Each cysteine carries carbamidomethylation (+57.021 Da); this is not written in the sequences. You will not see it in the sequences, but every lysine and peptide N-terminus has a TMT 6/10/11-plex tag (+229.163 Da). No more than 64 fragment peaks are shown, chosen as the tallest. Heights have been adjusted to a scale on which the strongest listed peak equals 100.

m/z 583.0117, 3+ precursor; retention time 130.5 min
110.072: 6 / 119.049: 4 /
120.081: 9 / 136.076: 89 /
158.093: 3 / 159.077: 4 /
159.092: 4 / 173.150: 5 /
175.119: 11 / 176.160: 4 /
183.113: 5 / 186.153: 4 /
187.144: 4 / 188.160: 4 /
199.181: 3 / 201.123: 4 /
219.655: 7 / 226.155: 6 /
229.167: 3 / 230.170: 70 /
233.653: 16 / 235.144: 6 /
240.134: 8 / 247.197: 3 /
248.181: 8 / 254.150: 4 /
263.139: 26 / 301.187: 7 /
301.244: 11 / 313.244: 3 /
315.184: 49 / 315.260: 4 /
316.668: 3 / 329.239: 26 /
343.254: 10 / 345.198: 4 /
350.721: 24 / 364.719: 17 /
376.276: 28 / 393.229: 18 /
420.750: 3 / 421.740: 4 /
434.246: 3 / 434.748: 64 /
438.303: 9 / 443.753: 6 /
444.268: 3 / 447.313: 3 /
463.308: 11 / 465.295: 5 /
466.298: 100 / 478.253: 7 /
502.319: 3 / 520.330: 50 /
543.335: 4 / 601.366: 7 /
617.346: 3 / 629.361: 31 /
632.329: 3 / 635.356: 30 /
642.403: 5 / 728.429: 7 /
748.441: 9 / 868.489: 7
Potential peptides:
1. VHYVGTLLDGSK, probability 99%
Formula: C74[13C]8H133N17[15N]2O22 | Theoretical neutral mass: 1746.0082 Da | Precursor mass error: +2.9 ppm | Explained intensity: 78% | Cleavages seen: 11 of 11 | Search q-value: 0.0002
Annotation: 110.072 [immonium H], 136.076 [immonium Y], 159.077 [int. GT], 230.170 [intact tag], 233.653 [b2²⁺], 235.144 [int. YV-CO], 263.139 [int. YV], 301.244 [a1], 315.184 [b3²⁺], 329.239 [b1], 364.719 [b4²⁺], 376.276 [y1], 393.229 [b5²⁺], 434.748 [b6-H2O²⁺], 438.303 [a2], 443.753 [b6²⁺], 463.308 [y2], 466.298 [b2], 502.319 [y3-H2O], 520.330 [y3], 601.366 [a3], 617.346 [y4-H2O], 629.361 [b3], 635.356 [y4], 728.429 [b4], 748.441 [y5], 868.489 [b6-H2O]

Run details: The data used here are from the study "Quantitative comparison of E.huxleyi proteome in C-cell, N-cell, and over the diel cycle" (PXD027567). Organism of origin: Emiliania huxleyi. Peptides were produced with trypsin as the protease. Precursors were fragmented using HCD; instrument: Q Exactive HF.